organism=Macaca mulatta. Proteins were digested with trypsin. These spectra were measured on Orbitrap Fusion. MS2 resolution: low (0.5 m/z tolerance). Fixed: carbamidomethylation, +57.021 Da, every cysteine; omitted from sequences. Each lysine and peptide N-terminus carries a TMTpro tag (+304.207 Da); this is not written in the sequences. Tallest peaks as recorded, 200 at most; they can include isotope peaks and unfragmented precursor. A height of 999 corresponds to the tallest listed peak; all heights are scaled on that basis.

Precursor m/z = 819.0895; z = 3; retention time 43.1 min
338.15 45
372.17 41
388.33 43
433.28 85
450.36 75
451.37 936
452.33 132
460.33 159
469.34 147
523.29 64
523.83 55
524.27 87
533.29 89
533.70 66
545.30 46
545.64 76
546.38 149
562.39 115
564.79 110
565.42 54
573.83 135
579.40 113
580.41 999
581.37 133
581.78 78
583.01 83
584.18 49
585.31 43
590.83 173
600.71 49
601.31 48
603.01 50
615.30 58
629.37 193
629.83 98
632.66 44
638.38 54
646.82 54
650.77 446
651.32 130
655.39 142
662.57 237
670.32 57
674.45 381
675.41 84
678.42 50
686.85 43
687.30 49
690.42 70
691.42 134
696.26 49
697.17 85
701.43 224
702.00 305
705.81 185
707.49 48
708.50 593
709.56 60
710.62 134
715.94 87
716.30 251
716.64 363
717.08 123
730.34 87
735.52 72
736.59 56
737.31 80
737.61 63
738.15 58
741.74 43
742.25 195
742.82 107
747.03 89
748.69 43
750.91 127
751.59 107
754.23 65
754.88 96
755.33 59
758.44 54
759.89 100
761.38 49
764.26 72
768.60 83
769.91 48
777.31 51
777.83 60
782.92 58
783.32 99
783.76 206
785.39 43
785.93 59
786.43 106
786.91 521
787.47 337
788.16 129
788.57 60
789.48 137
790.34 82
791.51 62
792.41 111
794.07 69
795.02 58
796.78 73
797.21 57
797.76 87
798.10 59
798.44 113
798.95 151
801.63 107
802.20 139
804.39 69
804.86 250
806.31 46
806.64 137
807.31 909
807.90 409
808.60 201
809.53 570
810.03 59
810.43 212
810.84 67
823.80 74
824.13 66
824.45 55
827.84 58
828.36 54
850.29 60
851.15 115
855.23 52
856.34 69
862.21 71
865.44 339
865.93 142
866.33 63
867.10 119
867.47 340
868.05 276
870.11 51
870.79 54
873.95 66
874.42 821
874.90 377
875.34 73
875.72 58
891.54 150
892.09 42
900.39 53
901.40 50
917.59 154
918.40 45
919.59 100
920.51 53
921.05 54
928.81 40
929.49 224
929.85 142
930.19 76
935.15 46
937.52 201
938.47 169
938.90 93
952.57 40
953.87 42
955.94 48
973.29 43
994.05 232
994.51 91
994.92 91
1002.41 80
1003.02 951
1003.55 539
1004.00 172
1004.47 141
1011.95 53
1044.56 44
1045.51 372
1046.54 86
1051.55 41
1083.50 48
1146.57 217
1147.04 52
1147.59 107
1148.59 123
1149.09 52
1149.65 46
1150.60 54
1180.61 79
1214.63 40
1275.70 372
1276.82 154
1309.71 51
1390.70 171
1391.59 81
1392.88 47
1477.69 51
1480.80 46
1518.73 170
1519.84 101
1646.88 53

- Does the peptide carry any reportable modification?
  Modifications to report: none.

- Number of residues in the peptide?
  Its length is 15 residues.

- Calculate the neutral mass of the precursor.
  2454.247 Da, where the mass equals 3 times (m/z − 1.00728).

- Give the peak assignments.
  433.28 [b1], 451.37 [y1], 452.33 [y1 iso1], 469.34 [y5(2+)], 533.29 [y6(2+)], 546.38 [b2], 562.39 [y2-H2O], 573.83 [b7(2+)], 580.41 [y2], 581.37 [y2 iso1], 590.83 [y7(2+)], 629.37 [b8-H2O(2+)], 655.39 [y8(2+)], 674.45 [b3], 675.41 [b3 iso1], 690.42 [y3-H2O], 691.42 [y3-NH3], 705.81 [y9(2+)], 708.50 [y3], 709.56 [y3 iso1], 750.91 [b10-H2O(2+)], 759.89 [b10(2+)], 769.91 [y10(2+)], 789.48 [b4], 790.34 [b4 iso1], 809.53 [y4], 865.44 [b12-H2O(2+)], 874.42 [b12(2+)], 891.54 [y12(2+)], 917.59 [b5], 918.40 [b5 iso1], 919.59 [y5-H2O], 929.49 [b13-H2O(2+)], 937.52 [y5], 994.05 [b14-H2O(2+)], 1003.02 [b14(2+)], 1045.51 [b6], 1046.54 [b6 iso1], 1146.57 [b7], 1180.61 [y7], 1275.70 [b8], 1276.82 [b8 iso1], 1309.71 [y8], 1390.70 [b9], 1391.59 [b9 iso1], 1518.73 [b10], 1519.84 [b10 iso1], 1646.88 [b11]

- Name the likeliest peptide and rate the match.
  {"QIQDQQTEDQQTQEK": 0.99}

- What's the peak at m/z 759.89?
  The identity of the m/z 759.89 peak is b10(2+): the first 10 residues (QIQDQQTEDQ), charge 2+.

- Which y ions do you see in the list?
  y1, y2, y3, y4, y5, y6, y7, y8, y9, y10 and y12.